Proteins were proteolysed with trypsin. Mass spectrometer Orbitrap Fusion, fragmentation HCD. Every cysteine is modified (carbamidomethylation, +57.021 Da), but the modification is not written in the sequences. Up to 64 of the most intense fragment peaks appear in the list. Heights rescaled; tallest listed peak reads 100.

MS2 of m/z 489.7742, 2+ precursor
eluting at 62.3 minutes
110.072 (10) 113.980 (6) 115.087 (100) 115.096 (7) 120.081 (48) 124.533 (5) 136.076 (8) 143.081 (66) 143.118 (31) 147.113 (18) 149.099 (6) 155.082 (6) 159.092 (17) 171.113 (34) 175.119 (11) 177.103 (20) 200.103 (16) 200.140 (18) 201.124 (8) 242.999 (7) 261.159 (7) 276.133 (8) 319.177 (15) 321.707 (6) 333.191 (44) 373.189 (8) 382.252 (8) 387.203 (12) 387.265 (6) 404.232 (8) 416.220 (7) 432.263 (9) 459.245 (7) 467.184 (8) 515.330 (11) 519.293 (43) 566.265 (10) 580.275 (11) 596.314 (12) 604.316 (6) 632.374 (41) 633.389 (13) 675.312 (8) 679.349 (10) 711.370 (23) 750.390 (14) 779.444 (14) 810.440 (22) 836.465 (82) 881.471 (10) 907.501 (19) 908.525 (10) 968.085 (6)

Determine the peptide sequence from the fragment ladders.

Neutral mass 977.534 Da (precursor m/z 489.7742, 2+).

With water plus a proton (19.018) as the starting point, the y ladder from the C-terminus reads:
y1 147.113: +128.095 = K
y2 333.191: +186.078 = W
y3 432.263: +99.072 = V
y4 519.293: +87.030 = S
y5 632.374: +113.081 = L/I
y6 779.444: +147.070 = F
y7 836.465: +57.021 = G
y8 907.501: +71.036 = A
Gap from the last y ion to MH+: 71.04 = A

b ions read from the N-terminal end; the starting point is a proton (1.007):
b2 143.081: +142.074 = possibly A + A
b3 200.103: +57.022 = G

For the matched peptide, AAGFISVWK, the calculated mass is 977.533 Da. The mass differences alone cannot distinguish L from I.

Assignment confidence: high, 99%
Fragment ions: 115.087 (a2), 120.081 (imm. F), 143.081 (b2), 147.113 (y1), 159.092 (imm. W), 200.103 (b3), 201.124 (internal IS), 261.159 (internal FI), 276.133 (internal AGF), 333.191 (y2), 373.189 (internal SVW), 432.263 (y3), 519.293 (y4), 632.374 (y5), 779.444 (y6), 836.465 (y7), 907.501 (y8)